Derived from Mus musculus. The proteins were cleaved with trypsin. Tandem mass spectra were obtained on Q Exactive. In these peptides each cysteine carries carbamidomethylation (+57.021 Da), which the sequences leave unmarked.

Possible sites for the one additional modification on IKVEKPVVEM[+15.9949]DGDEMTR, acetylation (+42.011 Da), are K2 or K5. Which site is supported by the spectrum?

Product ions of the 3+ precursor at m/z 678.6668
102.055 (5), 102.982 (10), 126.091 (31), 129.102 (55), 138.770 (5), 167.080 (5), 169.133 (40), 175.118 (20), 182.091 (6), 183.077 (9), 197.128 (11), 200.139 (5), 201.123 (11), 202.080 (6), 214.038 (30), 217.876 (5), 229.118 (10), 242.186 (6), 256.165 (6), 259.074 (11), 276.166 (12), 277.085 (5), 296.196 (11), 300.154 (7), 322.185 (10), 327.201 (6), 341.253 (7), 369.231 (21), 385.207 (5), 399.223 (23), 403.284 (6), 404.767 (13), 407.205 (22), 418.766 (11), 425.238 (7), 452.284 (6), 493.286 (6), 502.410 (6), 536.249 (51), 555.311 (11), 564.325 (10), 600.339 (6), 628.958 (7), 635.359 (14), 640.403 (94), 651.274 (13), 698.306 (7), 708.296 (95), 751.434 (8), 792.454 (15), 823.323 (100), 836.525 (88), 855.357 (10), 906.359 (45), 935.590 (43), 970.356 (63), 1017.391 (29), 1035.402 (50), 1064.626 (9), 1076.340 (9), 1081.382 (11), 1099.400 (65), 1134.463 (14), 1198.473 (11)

The position is K5, as in IKVEK[+42.0106]PVVEM[+15.9949]DGDEMTR. Fits K5, not K2: b2 at 242.186 and b3 at 341.253.

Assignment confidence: 99%
Interpreted peaks:
102.055 E immonium
126.091 K(ac)-NH3 immonium
169.133 int(PV-CO)
175.118 y1
197.128 int(PV)
201.123 int(VE-CO)
229.118 int(VE)
242.186 b2
259.074 int(EM[+15.9949]-H2O)
276.166 y2
277.085 int(EM[+15.9949])
296.196 int(PVV)
300.154 int(EK[+42.0106])
341.253 b3
369.231 b6 2+
399.223 int(VEK[+42.0106])
407.205 y3
418.766 b7 2+
425.238 int(PVVE)
452.284 b4-H2O
536.249 y4
640.403 b5
651.274 y5
708.296 y6
823.323 y7
836.525 b7
906.359 y8-CH4SO
935.590 b8
970.356 y8
1035.402 y9-CH4SO
1064.626 b9
1081.382 y9-H2O
1099.400 y9
1134.463 y10-CH4SO
1198.473 y10